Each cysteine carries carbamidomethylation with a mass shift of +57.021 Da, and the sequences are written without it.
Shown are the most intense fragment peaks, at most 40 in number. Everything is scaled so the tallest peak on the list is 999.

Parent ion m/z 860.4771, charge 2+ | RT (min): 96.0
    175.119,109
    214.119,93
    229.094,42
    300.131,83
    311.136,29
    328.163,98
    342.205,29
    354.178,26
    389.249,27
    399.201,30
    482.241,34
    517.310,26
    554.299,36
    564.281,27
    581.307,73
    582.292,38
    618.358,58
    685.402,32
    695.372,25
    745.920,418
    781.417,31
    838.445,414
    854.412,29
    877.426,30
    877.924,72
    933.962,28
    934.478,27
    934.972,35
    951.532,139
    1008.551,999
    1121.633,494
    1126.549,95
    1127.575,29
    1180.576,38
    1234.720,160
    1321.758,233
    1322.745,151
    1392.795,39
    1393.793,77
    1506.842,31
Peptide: VNNASLIGLGYTQTLR (high)
PTMs: none
Formula: C75H126N22O24
Calculated mass: 1718.9315 Da
Share of listed intensity explained: 73%
Measured neutral mass: 1718.940 Da
Order taken from the database: V1-N2, T14-L15
Fragment ions:
1008.551: y9
1121.633: y10
838.445: y7
1321.758: y12
1234.720: y11
951.532: y8
175.119: y1
328.163: b3
214.119: b2
300.131: internal NNA
581.307: b6-H2O
618.358: y5
229.094: internal NN
1392.795: y13
582.292: b6-NH3
781.417: y6
1506.842: y14
399.201: b4
311.136: b3-NH3
389.249: y3
517.310: y4
695.372: b7-NH3

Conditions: Sampled organism(s): Mus musculus. Recorded for this sample: strain: EL4; tumor type: T cell lymphoma; extract: membrane-enriched fraction. Cleavage enzyme: trypsin. Recorded with HCD fragmentation (instrument: Q Exactive).